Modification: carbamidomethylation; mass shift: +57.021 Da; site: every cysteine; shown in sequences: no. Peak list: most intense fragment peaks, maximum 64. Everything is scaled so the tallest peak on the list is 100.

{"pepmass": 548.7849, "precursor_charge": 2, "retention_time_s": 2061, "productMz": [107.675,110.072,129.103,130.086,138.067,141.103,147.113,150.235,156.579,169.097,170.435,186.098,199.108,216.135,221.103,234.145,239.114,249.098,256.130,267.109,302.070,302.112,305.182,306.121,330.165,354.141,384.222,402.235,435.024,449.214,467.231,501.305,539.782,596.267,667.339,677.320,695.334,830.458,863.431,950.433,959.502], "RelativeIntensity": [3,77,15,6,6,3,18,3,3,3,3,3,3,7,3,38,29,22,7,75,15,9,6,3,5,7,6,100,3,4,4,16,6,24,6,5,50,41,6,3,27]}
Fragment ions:
147.113 y1 +K
234.145 y2 +S
305.182 y3 +A
402.235 y4 +P
501.305 y5 +V
830.458 y8 +SLE
959.502 y9 +E
267.109 b2 +HE
354.141 b3 +S
596.267 b5 +LE
695.334 b6 +V
863.431 b8 +PA
129.103 y1-H2O
130.086 y1-NH3
216.135 y2-H2O
384.222 y4-H2O
249.098 b2-H2O
449.214 b4-H2O
677.320 b6-H2O
239.114 a2
667.339 a6
539.782 parent-H2O²⁺
141.103 int. PA-CO
169.097 int. PA
256.130 int. PAS
330.165 int. ESL
110.072 immonium H
Suggested sequence: HESLEVPASK (near certain)
Mods: none; Chemical formula: C47H77N13O17; Monoisotopic mass: 1095.5560 Da; Mass error: -0.7 ppm; Explained intensity: 91%; Taxon: Liquorilactobacillus hordei; Residues whose order the peaks leave open: L4-E5

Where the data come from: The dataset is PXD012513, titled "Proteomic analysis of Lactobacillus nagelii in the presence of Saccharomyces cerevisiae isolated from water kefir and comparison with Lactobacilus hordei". Experimental condition: organism: Liquorilactobacillus hordei; strain: TMW 1.1822; material: whole culture cells; treatment: none (single culture); time: 10 hour; medium: water kefir medium. Cleaved with trypsin. Acquisition: HCD on Q Exactive HF.